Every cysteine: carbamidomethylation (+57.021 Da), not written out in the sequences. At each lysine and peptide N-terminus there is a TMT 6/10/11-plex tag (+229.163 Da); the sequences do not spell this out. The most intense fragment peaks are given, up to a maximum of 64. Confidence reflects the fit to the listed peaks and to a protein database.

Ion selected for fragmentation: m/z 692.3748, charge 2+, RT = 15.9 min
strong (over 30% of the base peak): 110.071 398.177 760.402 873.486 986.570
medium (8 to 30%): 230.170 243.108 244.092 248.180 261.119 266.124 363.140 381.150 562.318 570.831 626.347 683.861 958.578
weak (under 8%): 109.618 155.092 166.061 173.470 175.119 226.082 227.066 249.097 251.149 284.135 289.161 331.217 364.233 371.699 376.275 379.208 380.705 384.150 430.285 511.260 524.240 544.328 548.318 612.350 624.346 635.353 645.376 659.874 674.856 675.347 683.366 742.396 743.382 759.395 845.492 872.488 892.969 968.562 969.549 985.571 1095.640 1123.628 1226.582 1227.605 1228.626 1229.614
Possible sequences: {"TVNTDLIHQN": "very high"}
Chemical formula: C56[13C]4H99N16[15N]O20; Theoretical neutral mass: 1382.7357 Da; Precursor mass error: -0.5 ppm; Share of listed intensity explained: 83%; Bonds covered: 9 of 9; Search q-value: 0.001; Protein match: Probable alpha/beta-glucosidase agdC (CTHT_0050770, G0SD45); Species: Chaetomium thermophilum; Stretches of unproven order: none
Peak labels: 261.12 y2, 398.18 y3, 511.26 y4, 624.35 y5, 331.22 b1, 430.29 b2, 544.33 b3, 645.38 b4, 760.40 b5, 873.49 b6, 986.57 b7, 1123.63 b8, 562.32 b8^2, 626.35 b9^2, 243.11 y2-18, 244.09 y2-17, 381.15 y3-17, 742.40 b5-18, 743.38 b5-17, 968.56 b7-18, 969.55 b7-17, 845.49 a6, 958.58 a7, 1095.64 a8, 683.37 p-18^2, 683.86 p-17^2, 251.15 internal-IH, 266.12 internal-HQ, 364.23 internal-LIH, 379.21 internal-IHQ, 110.07 H immonium, 230.17 whole tag

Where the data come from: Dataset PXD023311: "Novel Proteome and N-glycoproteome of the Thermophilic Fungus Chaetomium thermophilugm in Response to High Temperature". Species sampled: Thermochaetoides thermophila. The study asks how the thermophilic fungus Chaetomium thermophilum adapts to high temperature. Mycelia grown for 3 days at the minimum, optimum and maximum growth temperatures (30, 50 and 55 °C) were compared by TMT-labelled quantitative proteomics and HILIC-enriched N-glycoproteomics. The sample: strain: CGMCC 3.17990; material: mycelium; medium: CCM medium; time: 3 days growth; temperature: 30, 50 and 55 °C mixed in one TMT set; fraction: 13. The digesting enzyme was trypsin. The mass spectrometer used was Q Exactive Plus, with HCD as the fragmentation method.